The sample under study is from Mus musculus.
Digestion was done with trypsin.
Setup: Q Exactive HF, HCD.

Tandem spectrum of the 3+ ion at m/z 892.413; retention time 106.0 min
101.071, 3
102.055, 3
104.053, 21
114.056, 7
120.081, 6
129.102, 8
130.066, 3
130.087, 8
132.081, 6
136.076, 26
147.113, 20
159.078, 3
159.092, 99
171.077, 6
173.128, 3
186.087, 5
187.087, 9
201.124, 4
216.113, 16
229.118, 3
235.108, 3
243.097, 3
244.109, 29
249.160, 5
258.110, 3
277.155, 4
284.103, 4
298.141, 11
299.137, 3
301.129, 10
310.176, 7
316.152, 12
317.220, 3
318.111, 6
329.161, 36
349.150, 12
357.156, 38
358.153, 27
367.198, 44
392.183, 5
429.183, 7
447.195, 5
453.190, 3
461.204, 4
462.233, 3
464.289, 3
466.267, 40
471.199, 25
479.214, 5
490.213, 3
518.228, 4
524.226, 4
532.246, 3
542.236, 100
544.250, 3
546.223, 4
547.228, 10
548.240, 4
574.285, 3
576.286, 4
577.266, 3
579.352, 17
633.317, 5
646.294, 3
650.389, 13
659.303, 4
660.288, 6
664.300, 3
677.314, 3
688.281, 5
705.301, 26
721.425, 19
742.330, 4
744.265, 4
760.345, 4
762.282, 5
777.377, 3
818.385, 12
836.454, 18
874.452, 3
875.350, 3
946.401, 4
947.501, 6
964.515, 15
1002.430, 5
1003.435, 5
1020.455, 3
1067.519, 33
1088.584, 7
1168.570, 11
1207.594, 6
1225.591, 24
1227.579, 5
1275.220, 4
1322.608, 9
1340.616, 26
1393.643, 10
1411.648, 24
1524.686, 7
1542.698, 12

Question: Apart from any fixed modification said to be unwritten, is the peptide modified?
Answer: Yes, as follows: acetylation on the N-terminus.

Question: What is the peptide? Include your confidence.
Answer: {"[Acetyl]-AGWNAYIDSLMADGTCQDAAIVGYK": "very strong, 99%"}

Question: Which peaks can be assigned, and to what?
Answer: y1 at 147.113 | y2 at 310.176 | y3 at 367.198 | y4 at 466.267 | y5 at 579.352 | y6 at 650.389 | y7 at 721.425 | y8 at 836.454 | y9 at 964.515 | y10 at 1067.519 | y11 at 1168.570 | y12 at 1225.591 | y13 at 1340.616 | y14 at 1411.648 | y15 at 1542.698 | b1 at 114.056 | b2 at 171.077 | b3 at 357.156 | b4 at 471.199 | b5 at 542.236 | b6 at 705.301 | b7 at 818.385 | y1-H2O at 129.102 | y1-NH3 at 130.087 | y13-H2O at 1322.608 | y14-H2O at 1393.643 | y15-H2O at 1524.686 | b4-H2O at 453.190 | b5-H2O at 524.226 | b9-H2O at 1002.430 | a3 at 329.161 | int GT at 159.078 | int SL-CO at 173.128 | int NA at 186.087 | int SL at 201.124 | int GW-CO at 216.113 | int ID at 229.118 | int AY at 235.108 | int GW at 244.109 | int YI-CO at 249.160 | int DAA at 258.110 | int YI at 277.155 | int IDS-H2O at 298.141 | int WN at 301.129 | int IDS at 316.152 | int MAD at 318.111 | int NAY at 349.150 | int GWN at 358.153 | int YID at 392.183 | int DSLM at 447.195 | int NAYI at 462.233 | int YIDS at 479.214 | imm. Q at 101.071 | imm. M at 104.053 | imm. Y at 136.076 | imm. W at 159.092 | b9-H2O iso1 at 1003.435

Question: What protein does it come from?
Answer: Profilin-1 (Pfn1, P62962), residues 2 to 26.

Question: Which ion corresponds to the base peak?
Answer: Identity of m/z 542.236: b5 - the first 5 residues (AGWNA), charge 1+.

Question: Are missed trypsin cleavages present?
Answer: Zero missed sites.